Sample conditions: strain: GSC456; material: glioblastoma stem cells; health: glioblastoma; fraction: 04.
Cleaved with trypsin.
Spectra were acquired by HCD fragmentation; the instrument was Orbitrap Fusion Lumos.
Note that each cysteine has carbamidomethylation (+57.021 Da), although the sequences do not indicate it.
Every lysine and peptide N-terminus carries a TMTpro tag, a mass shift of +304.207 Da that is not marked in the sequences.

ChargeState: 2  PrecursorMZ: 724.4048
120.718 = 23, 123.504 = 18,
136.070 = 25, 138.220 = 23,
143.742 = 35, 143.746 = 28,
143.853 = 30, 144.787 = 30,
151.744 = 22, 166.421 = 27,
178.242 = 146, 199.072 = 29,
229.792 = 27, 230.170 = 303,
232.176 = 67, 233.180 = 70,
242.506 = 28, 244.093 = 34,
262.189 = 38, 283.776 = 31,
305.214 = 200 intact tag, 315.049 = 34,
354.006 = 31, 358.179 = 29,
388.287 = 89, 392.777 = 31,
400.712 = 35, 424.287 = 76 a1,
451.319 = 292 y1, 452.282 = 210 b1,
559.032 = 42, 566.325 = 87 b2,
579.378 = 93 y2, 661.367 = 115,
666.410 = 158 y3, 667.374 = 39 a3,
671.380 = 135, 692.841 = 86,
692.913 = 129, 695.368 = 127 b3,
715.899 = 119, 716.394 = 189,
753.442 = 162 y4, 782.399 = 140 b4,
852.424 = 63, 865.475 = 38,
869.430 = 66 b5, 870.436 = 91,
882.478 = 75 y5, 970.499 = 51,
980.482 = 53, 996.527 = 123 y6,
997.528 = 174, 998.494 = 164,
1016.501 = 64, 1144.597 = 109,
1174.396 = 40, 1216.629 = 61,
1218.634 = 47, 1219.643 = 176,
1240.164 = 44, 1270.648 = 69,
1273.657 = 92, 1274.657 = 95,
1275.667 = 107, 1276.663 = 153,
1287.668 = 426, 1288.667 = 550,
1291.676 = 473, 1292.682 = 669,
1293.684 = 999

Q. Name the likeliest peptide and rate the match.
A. {"FNESSQK": 0.99}

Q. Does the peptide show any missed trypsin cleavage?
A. Zero.